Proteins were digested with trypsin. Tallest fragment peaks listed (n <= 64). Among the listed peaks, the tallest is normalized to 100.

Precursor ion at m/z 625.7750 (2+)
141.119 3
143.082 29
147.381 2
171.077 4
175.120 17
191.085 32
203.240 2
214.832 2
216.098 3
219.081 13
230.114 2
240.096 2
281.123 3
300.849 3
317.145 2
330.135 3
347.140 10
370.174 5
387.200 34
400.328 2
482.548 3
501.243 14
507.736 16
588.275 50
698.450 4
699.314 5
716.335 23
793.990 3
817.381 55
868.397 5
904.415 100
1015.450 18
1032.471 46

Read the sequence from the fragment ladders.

The neutral mass calculated from the precursor m/z 625.7750 and charge 2+ is 1249.535 Da.

y series from the C-terminal end, starting value H2O + H+ (19.018):
y1 175.120: +156.102 = R
y3 387.200: +212.080 = possibly D + P
y4 501.243: +114.043 = N
y5 588.275: +87.032 = S
y6 716.335: +128.060 = Q
y7 817.381: +101.046 = T
y8 904.415: +87.034 = S
y9 1032.471: +128.056 = Q
From: last y ion; to: whole peptide (MH+); difference: 218.07 = possibly A + M(+15.99), or M + S

Reading from the N-terminal end, the b series starts at a proton (1.007):
b2 219.081: +218.074 = possibly A + M(+15.99), or M + S
b3 347.140: +128.059 = Q

These steps get as far as [218.074 Da]QSTQSN[212.080 Da]R, leaving the gaps open.

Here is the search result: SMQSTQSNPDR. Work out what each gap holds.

218.074 Da is SM, whose residues add up to 218.073.
212.080 Da is PD, whose residues add up to 212.080.
Peptide mass: 1249.536 Da (calculated).

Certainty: almost certain, 99%
Peak annotations: 175.120 -> y1 | 191.085 -> a2 | 216.098 -> int(QS) | 219.081 -> b2 | 230.114 -> int(TQ) | 317.145 -> int(QST) | 347.140 -> b3 | 370.174 -> y3-NH3 | 387.200 -> y3 | 501.243 -> y4 | 507.736 -> y9-H2O 2+ | 588.275 -> y5 | 699.314 -> y6-NH3 | 716.335 -> y6 | 817.381 -> y7 | 904.415 -> y8 | 1015.450 -> y9-NH3 | 1032.471 -> y9